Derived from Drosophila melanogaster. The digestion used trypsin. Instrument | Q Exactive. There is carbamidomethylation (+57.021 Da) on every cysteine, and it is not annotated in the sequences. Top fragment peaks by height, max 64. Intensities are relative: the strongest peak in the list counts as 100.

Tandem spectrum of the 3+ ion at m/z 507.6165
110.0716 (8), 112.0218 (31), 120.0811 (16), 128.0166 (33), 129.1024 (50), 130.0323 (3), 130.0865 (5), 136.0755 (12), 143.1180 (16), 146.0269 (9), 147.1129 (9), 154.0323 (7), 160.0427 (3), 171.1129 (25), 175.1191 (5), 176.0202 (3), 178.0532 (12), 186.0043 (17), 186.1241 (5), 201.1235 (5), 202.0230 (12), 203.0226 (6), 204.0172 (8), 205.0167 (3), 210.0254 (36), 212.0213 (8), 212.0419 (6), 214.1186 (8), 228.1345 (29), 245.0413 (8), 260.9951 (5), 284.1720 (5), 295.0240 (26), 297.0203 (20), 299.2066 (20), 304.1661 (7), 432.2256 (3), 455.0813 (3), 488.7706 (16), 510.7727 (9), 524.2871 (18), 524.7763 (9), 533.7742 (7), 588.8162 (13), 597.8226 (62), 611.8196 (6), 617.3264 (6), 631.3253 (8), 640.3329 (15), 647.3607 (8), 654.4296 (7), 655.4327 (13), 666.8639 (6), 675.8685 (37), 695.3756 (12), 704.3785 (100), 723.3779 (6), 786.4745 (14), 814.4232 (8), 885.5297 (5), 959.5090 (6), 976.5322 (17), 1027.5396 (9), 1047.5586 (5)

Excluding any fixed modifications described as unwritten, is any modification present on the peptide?
No, there is none to report.

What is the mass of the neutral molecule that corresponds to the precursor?
1519.828 Da, where the mass equals 3 times (m/z − 1.00728).

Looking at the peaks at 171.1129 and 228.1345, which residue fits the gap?
Peak-to-peak difference 57.0216; matches glycine (G), residue mass 57.0215.

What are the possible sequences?
LGGVFAPRPSTGPHK
Certainty: 99%

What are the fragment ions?
147.1129 -> y1+ +K, 284.1720 -> y2+ +H, 723.3779 -> y7+, 976.5322 -> y9+ +PR, 488.7706 -> y9++, 524.2871 -> y10++ +A, 597.8226 -> y11++ +F, 647.3607 -> y12++ +V, 675.8685 -> y13++ +G, 704.3785 -> y14++ +G, 171.1129 -> b2+ +LG, 228.1345 -> b3+ +G, 129.1024 -> y1-H2O+, 130.0865 -> y1-NH3+, 959.5090 -> y9-NH3+, 588.8162 -> y11-H2O++, 666.8639 -> y13-H2O++, 695.3756 -> y14-H2O++, 143.1180 -> a2+, 214.1186 -> int(GGV), 304.1661 -> int(GVF), 110.0716 -> Imm-H, 120.0811 -> Imm-F

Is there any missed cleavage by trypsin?
No.

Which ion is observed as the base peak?
m/z 704.3785 is assigned as y14++, that is, the last 14 residues (GGVFAPRPSTGPHK), charge 2+.

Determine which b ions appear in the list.
b2 and b3.

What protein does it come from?
Small ribosomal subunit protein eS4 (RpS4, P41042), residues 23 to 37.